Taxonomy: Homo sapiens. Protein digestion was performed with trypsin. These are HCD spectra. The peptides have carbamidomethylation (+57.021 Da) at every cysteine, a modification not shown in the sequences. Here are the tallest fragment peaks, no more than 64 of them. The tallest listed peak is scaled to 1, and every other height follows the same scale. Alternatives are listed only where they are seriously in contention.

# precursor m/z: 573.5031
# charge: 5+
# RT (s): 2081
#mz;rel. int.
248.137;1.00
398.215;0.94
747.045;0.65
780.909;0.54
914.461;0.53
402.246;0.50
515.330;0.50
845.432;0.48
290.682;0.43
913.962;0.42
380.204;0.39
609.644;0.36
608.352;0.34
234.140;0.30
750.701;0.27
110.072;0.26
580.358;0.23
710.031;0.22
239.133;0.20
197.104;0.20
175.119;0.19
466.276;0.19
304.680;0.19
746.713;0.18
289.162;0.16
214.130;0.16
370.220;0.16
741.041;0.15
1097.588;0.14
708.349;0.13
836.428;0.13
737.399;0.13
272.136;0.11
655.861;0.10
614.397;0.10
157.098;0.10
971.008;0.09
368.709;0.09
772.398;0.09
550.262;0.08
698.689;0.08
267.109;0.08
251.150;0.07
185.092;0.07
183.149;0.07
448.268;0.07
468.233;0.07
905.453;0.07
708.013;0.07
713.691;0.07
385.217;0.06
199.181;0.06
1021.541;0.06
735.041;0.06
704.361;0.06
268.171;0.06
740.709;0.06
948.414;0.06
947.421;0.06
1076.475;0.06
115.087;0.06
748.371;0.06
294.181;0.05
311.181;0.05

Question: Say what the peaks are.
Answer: 175.119 [y(1)] | 289.162 [y(2)] | 402.246 [y(3)] | 515.330 [y(4)] | 614.397 [y(5)] | 1097.588 [y(9)] | 655.861 [y(11)^2] | 737.399 [y(12)^2] | 780.909 [y(13)^2] | 845.432 [y(14)^2] | 913.962 [y(15)^2] | 609.644 [y(15)^3] | 710.031 [y(18)^3] | 214.130 [b(2)] | 311.181 [b(3)] | 398.215 [b(4)] | 248.137 [b(5)^2] | 608.352 [b(6)] | 304.680 [b(6)^2] | 368.709 [b(7)^2] | 708.013 [b(19)^3] | 750.701 [b(20)^3] | 272.136 [y(2)-NH3] | 385.217 [y(3)-NH3] | 772.398 [y(13)-NH3^2] | 836.428 [y(14)-H2O^2] | 905.453 [y(15)-NH3^2] | 197.104 [b(2)-NH3] | 380.204 [b(4)-H2O] | 239.133 [b(5)-H2O^2] | 370.220 [a(4)] | 580.358 [a(6)] | 157.098 [int(PS-CO)] | 185.092 [int(PS)] | 251.150 [int(IH)] | 267.109 [int(HE)] | 110.072 [H immonium] | 708.349 [b(19)^3 13C] | 914.461 [y(15)^2 13C]

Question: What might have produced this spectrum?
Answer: GRPSPLQSTIHESYGRPEEQVLINR
Posterior probability: 0.99

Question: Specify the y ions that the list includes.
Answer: y1, y2, y3, y4, y5, y9, y11, y12, y13, y14, y15 and y18.